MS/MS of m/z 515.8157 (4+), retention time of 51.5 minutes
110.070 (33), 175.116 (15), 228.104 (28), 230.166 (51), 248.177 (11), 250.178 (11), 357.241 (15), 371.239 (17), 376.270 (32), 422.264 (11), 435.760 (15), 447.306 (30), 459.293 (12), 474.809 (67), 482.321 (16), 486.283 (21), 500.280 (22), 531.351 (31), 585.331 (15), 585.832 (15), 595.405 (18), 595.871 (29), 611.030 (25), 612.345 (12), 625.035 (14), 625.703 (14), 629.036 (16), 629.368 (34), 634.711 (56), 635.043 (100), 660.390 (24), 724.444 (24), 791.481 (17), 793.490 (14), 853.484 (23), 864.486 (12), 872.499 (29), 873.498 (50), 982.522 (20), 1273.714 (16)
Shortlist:
#1 [TMT6plex]-RLIEEQ[Deamidated]LTNK[TMT6plex]K[TMT6plex] (prob. 0.99)
Modifications: a TMT 6/10/11-plex tag on the N-terminus, deamidation on Q6, a TMT 6/10/11-plex tag on K10 and a TMT 6/10/11-plex tag on K11; Mass error: -13.2 ppm; Share of listed intensity explained: 40%
Fragment assignments:
- y1, 376.270
- y4(2+), 474.809
- y5(2+), 531.351
- y6(2+), 595.871
- y7(2+), 660.390
- b2(2+), 250.178
- b4(2+), 371.239
- b5(2+), 435.760
- b6(2+), 500.280
- b2-NH3, 482.321
- b3-NH3, 595.405
- b4-NH3, 724.444
- b5-NH3, 853.484
- b6-NH3, 982.522
- tag ion, 230.166

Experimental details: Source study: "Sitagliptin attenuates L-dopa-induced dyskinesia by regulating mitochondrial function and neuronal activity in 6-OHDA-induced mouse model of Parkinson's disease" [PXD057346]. Sample origin: Mus musculus. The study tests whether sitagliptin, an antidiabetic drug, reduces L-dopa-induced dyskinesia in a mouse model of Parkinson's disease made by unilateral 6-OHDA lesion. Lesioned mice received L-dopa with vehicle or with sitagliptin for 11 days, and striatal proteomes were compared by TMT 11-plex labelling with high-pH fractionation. Sample details: run type: fraction series; material: striatum; mixed conditions: vehicle + L-dopa and sitagliptin + L-dopa; fraction: fraction 09. The protease here was trypsin. Measured on Orbitrap Exploris 240 (HCD).